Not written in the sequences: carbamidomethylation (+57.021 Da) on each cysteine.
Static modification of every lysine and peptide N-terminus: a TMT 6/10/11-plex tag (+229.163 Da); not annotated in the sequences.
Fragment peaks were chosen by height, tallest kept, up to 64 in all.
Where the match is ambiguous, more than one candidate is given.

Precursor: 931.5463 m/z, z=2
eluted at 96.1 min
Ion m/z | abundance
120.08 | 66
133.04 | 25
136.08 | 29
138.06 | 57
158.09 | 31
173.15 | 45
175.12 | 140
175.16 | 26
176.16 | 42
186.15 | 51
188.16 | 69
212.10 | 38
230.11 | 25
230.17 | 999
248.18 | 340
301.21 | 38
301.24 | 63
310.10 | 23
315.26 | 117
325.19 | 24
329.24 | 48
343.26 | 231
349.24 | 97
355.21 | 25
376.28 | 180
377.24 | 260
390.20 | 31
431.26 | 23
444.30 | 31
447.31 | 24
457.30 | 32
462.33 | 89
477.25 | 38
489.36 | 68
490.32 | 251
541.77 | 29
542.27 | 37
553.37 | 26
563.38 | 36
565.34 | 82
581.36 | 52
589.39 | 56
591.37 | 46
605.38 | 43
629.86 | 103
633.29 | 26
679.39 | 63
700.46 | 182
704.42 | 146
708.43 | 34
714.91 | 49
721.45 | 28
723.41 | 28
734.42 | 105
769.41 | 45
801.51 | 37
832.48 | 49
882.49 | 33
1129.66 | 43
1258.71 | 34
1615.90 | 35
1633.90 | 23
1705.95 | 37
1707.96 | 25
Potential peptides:
1. FIVDQTQTPNLK [high, 99%]
Elemental formula: C79[13C]8H142N18[15N]2O24
Calculated monoisotopic mass: 1861.0715 Da
Precursor mass error: +3.5 ppm
Explained intensity: 50%
Bonds covered: 9 of 11
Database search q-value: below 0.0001
Taxon: Mus musculus
Order taken from the database: T6-Q7, P9-N10
Explained peaks: [(120.08, "Imm-F"), (230.17, "intact tag"), (325.19, "PNL internal"), (349.24, "a1"), (376.28, "y1"), (377.24, "b1"), (462.33, "a2"), (489.36, "y2"), (490.32, "b2"), (589.39, "b3"), (700.46, "y4"), (704.42, "b4"), (734.42, "y11-H2O++"), (801.51, "y5"), (832.48, "b5")]

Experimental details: Source organism: Mus musculus. Sample conditions: material: spinal cord, Triton X-100 insoluble fraction; extract: 0.5% Triton X-100 insoluble fraction. Protein digestion was performed with trypsin. Measured on Orbitrap Fusion Lumos.